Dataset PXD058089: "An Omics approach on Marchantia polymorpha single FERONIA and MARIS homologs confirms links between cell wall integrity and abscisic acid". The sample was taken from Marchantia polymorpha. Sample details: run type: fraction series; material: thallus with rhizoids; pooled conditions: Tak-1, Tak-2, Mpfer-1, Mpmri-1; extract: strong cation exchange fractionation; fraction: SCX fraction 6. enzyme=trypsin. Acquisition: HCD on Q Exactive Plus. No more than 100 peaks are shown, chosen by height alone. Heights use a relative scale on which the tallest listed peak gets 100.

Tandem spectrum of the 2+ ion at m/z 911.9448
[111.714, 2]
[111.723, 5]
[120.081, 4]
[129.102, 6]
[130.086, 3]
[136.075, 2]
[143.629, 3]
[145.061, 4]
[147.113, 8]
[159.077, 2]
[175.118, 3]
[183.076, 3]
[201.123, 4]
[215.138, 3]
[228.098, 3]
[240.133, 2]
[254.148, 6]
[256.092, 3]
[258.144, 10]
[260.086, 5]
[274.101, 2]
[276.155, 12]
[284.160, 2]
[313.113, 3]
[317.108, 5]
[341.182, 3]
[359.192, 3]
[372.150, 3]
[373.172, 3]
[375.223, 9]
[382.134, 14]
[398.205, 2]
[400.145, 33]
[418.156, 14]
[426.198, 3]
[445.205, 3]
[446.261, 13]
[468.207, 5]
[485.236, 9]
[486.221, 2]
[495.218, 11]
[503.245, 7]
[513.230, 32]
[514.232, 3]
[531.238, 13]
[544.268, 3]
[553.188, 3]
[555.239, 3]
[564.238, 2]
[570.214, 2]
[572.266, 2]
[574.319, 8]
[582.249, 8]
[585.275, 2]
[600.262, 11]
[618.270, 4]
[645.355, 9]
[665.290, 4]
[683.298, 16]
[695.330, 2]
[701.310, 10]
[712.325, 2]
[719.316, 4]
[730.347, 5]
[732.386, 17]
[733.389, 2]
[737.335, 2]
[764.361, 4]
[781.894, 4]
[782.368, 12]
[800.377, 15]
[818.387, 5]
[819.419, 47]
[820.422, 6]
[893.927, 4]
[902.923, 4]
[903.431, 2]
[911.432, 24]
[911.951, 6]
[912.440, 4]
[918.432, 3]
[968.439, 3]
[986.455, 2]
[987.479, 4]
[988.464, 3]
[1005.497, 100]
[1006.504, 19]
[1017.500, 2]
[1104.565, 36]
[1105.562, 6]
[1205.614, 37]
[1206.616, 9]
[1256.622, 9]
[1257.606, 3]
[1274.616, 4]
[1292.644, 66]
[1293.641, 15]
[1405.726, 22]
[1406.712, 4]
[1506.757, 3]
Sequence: SGDGTLSTVWSSAQAVEK (99%)
Precursor neutral mass: 1821.875 Da
Explained peaks: 129.102: y1-H2O | 130.086: y1-NH3 | 145.061: b2 | 147.113: y1 | 159.077: GT internal | 201.123: LS internal | 215.138: TL internal | 256.092: DGT-H2O internal | 258.144: y2-H2O | 260.086: b3 | 274.101: DGT internal | 276.155: y2 | 317.108: b4 | 359.192: GTLS internal | 375.223: y3 | 400.145: b5-H2O | 418.156: b5 | 446.261: y4 | 503.245: a6 | 513.230: b6-H2O | 514.232: b6-H2O M+1 | 531.238: b6 | 544.268: y10-NH3++ | 574.319: y5 | 600.262: b7-H2O | 618.270: b7 | 645.355: y6 | 701.310: b8-H2O | 719.316: b8 | 732.386: y7 | 733.389: y7 M+1 | 800.377: b9-H2O | 818.387: b9 | 819.419: y8 | 820.422: y8 M+1 | 986.455: b10-H2O | 987.479: y9-H2O | 988.464: y9-NH3 | 1005.497: y9 | 1006.504: y9 M+1 | 1104.565: y10 | 1105.562: y10 M+1 | 1205.614: y11 | 1206.616: y11 M+1 | 1292.644: y12 | 1293.641: y12 M+1 | 1405.726: y13